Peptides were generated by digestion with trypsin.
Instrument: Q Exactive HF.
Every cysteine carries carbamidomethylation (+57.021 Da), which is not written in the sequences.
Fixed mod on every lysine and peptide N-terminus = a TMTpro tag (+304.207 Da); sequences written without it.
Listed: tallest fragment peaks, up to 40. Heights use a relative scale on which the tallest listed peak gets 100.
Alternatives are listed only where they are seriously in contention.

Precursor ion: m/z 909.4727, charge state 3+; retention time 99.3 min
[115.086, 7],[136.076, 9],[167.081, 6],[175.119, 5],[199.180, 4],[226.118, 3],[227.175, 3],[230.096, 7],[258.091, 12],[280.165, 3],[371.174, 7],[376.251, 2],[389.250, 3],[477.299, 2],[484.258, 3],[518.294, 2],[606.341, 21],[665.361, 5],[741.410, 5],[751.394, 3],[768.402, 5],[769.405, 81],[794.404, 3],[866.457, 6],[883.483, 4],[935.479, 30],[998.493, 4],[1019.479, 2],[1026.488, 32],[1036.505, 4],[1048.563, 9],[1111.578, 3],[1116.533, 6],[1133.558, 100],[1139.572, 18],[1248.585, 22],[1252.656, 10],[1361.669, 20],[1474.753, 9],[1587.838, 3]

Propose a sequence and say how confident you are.
ATEYPCLLILDPQNEFETLR, probability 0.99

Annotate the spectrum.
175.119 is y1 | 389.250 is y3 | 518.294 is y4 | 665.361 is y5 | 794.404 is y6 | 1036.505 is y8 | 1133.558 is y9 | 1248.585 is y10 | 1361.669 is y11 | 1474.753 is y12 | 1587.838 is y13 | 376.251 is b1 | 477.299 is b2 | 606.341 is b3 | 769.405 is b4 | 866.457 is b5 | 1026.488 is b6 | 1139.572 is b7 | 1252.656 is b8 | 1019.479 is y8-NH3 | 1116.533 is y9-NH3 | 751.394 is b4-H2O | 741.410 is a4 | 998.493 is a6 | 1111.578 is a7 | 199.180 is int LL-CO | 226.118 is int PQ | 227.175 is int LL | 230.096 is int PC-CO | 258.091 is int PC | 371.174 is int PCL | 484.258 is int PCLL | 136.076 is immonium Y

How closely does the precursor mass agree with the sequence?
A theoretical m/z of 909.4725 puts the error at +0.2 ppm.

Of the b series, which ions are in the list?
b1, b2, b3, b4, b5, b6, b7 and b8.

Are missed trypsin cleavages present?
Missed cleavages: none.

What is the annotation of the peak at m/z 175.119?
m/z: 175.119 | Ion: y1 | Description: the last residue (R), charge 1+